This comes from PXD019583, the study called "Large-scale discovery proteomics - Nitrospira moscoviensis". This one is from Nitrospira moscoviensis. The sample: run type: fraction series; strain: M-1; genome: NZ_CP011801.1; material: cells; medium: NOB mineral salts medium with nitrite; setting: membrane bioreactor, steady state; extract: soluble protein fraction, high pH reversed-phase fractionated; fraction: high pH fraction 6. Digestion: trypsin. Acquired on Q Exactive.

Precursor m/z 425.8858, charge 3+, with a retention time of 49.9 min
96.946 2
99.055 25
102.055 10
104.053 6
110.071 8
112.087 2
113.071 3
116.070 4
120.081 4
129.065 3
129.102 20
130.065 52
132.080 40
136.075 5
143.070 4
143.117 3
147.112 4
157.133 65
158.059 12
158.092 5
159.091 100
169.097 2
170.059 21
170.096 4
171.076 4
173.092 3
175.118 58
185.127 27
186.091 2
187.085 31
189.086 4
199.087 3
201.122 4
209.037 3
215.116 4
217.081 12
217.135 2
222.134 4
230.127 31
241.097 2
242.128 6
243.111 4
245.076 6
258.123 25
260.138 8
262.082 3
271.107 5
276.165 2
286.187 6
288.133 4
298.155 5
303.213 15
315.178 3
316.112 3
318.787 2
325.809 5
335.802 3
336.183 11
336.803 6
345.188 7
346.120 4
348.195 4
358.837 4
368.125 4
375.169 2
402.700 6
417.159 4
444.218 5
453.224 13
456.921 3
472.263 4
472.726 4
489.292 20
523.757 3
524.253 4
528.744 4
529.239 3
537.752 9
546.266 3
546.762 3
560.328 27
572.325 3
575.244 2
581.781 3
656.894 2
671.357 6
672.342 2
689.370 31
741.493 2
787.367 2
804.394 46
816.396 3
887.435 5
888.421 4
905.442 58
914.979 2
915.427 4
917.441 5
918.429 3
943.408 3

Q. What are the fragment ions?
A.
* 102.055 = imm(E)
* 112.087 = imm(R-NH3)
* 157.133 = a2
* 158.092 = y1-NH3
* 159.091 = imm(W)
* 175.118 = y1
* 185.127 = b2
* 189.086 = int TD-CO
* 217.081 = int TD
* 230.127 = int AW-CO
* 245.076 = int DE
* 258.123 = int AW
* 260.138 = int WT-CO
* 286.187 = y2-NH3
* 288.133 = int WT
* 303.213 = y2
* 315.178 = int WK
* 316.112 = int DEA
* 336.183 = y5-H2O 2+
* 345.188 = y5 2+
* 346.120 = int TDE
* 402.700 = y6 2+
* 417.159 = int TDEA
* 444.218 = y7-H2O 2+
* 453.224 = y7 2+
* 472.263 = y3-NH3
* 489.292 = y3
* 537.752 = y8-NH3 2+
* 546.266 = y8 2+
* 560.328 = y4
* 581.781 = y9 2+
* 671.357 = y5-H2O
* 672.342 = y5-NH3
* 689.370 = y5
* 787.367 = b7
* 804.394 = y6
* 887.435 = y7-H2O
* 888.421 = y7-NH3
* 905.442 = y7

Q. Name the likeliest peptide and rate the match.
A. IAWTDEAWKR - 0.99

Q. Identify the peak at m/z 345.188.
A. You are looking at y5 2+ at m/z 345.188, which corresponds to the last 5 residues (EAWKR), charge 2+.

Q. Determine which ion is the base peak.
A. The peak at m/z 159.091 is imm(W): the immonium ion of tryptophan.

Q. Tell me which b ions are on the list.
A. b2 and b7.

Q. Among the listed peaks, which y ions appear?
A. y1, y2, y3, y4, y5, y6, y7, y8 and y9.